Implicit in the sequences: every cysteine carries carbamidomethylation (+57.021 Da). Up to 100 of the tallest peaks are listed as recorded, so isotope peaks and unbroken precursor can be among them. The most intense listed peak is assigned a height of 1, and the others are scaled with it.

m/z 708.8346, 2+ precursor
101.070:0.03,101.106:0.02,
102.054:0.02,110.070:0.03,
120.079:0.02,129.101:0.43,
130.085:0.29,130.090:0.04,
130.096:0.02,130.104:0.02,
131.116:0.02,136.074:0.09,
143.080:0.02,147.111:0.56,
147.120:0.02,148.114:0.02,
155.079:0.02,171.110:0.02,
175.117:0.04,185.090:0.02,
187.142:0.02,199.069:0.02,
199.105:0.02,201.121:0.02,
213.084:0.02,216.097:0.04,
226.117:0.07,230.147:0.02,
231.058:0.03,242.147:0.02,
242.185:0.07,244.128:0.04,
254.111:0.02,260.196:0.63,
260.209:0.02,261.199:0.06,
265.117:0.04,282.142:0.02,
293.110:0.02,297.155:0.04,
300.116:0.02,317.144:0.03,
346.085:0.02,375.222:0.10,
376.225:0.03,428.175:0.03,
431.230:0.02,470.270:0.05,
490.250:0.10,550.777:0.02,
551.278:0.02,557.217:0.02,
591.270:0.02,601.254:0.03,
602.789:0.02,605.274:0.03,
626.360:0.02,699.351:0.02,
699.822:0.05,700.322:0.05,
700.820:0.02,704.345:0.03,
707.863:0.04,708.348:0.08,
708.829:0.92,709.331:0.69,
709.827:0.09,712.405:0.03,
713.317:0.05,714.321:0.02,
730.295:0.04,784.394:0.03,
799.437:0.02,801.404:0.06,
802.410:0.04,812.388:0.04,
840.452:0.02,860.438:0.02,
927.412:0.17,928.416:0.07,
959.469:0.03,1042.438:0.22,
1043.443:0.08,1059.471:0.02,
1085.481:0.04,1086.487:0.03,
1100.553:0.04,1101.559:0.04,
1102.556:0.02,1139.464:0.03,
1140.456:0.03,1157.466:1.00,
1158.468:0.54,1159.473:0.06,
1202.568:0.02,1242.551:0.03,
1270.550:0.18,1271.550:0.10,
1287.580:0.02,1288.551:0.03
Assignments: 101.070 is imm(Q), 101.106 is imm(K), 102.054 is imm(E), 129.101 is y1-H2O, 130.085 is y1-NH3, 147.111 is y1, 148.114 is y1 isotope, 185.090 is a2, 213.084 is b2, 216.097 is internal-SQ, 231.058 is internal-DD, 242.185 is y2-H2O, 260.196 is y2, 261.199 is y2 isotope, 300.116 is b3, 317.144 is internal-TSQ, 346.085 is internal-DDD, 375.222 is y3, 376.225 is y3 isotope, 428.175 is b4, 490.250 is y4, 557.217 is b5, 602.789 is y10++, 605.274 is y5, 699.822 is prec-H2O++, 700.322 is prec-H2O++ isotope, 700.820 is prec-H2O++ 2nd isotope, 704.345 is y6, 708.829 is prec++, 709.331 is prec++ isotope, 709.827 is prec++ 2nd isotope, 713.317 is b6, 714.321 is b6 isotope, 784.394 is a7, 812.388 is b7, 860.438 is y7, 927.412 is b8, 928.416 is b8 isotope, 1042.438 is b9, 1043.443 is b9 isotope, 1139.464 is b10-H2O, 1157.466 is b10, 1158.468 is b10 isotope, 1159.473 is b10 2nd isotope, 1242.551 is a11, 1270.550 is b11, 1271.550 is b11 isotope
ID: (pyro)-QTSQERVDDDLK [high]
Modified residues: cyclisation to pyroglutamate on the N-terminus
Molecular formula: C57H93N17O25
Theoretical neutral mass: 1415.6529 Da
Intensity explained: 82%
Backbone bonds with an ion: 10 of 11
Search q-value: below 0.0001
Source protein: Envoplakin a (evpla, A0A671YGU6)
Location: 763-774
Neutral mass: 1415.655 Da

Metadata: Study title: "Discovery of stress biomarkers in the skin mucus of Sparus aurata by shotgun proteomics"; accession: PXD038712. Origin (species): Sparus aurata. The sample: material: skin mucus; treatment: hypoxia. The protein sample was treated with trypsin for digestion. Instrument of acquisition: Q Exactive.